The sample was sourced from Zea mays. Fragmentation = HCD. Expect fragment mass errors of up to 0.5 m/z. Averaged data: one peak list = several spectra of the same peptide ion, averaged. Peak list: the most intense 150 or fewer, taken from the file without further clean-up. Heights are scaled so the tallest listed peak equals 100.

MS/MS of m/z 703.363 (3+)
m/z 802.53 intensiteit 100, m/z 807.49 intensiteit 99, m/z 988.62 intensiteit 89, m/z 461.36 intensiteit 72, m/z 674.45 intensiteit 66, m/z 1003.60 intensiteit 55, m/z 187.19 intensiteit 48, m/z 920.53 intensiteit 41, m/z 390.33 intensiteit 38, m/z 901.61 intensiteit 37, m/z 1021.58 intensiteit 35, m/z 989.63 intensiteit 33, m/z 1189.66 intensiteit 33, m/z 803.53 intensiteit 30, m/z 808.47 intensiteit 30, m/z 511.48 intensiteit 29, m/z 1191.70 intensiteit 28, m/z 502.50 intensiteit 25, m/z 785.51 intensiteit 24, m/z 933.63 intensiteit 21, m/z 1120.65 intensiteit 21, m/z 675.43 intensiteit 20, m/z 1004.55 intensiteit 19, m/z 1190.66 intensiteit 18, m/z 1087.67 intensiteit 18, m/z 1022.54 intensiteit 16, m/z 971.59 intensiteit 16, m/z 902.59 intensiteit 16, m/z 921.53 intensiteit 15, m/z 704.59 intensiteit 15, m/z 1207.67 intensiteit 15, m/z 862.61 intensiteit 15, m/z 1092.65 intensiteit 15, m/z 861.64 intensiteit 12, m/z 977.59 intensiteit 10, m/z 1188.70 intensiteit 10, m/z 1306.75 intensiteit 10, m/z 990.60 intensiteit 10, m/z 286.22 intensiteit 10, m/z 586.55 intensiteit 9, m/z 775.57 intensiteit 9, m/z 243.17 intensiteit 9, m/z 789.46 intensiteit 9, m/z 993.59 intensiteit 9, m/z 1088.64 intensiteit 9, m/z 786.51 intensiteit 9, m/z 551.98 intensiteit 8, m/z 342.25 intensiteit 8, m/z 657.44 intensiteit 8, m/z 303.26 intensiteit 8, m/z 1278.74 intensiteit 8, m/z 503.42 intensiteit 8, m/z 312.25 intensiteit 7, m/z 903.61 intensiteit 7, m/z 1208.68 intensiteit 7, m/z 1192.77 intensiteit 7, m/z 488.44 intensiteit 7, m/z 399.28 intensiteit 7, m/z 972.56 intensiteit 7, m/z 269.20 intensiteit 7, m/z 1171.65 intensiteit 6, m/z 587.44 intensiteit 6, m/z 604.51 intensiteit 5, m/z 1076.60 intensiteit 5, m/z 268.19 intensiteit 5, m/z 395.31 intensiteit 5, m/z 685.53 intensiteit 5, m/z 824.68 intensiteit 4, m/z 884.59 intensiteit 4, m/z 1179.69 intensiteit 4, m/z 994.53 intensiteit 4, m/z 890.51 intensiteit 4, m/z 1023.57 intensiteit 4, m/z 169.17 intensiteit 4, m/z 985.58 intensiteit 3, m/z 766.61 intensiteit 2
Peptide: ERYGVSDITVSVQNVASQR (prob. 0.99)
Modifications: none; Chemical formula: C88H146N28O32; Calculated mass: 2107.0658 Da; Explained intensity: 77%; Residues the ladder does not order: E1-R2, Y3-D7, N14-V15, Q18-R19
Peak labels: b2-18 = 268.19, b2-17 = 269.20, b2 = 286.22, y2 = 303.26, y3 = 390.33, y4 = 461.36, b9-18^2+ = 502.50, b9^2+ = 511.48, b10-18^2+ = 551.98, b11^2+ = 604.51, y6-17 = 657.44, y6 = 674.45, y7-17 = 785.51, y7-17 iso1 = 786.51, b7-18 = 789.46, y7 = 802.53, y7 iso1 = 803.53, b7 = 807.49, b7 iso1 = 808.47, b15^2+ = 824.68, y8-17 = 884.59, y8 = 901.61, y8 iso1 = 902.59, b8 = 920.53, b8 iso1 = 921.53, y9-17 = 971.59, y9-17 iso1 = 972.56, y9 = 988.62, y9 iso1 = 989.63, b9-18 = 1003.60, b9-18 iso1 = 1004.55, b9 = 1021.58, b9 iso1 = 1022.54, y10 = 1087.67, y10 iso1 = 1088.64, b10 = 1120.65, y11 = 1188.70, b11-18 = 1189.66, b11-18 iso1 = 1190.66, b11 = 1207.67, b11 iso1 = 1208.68, b12 = 1306.75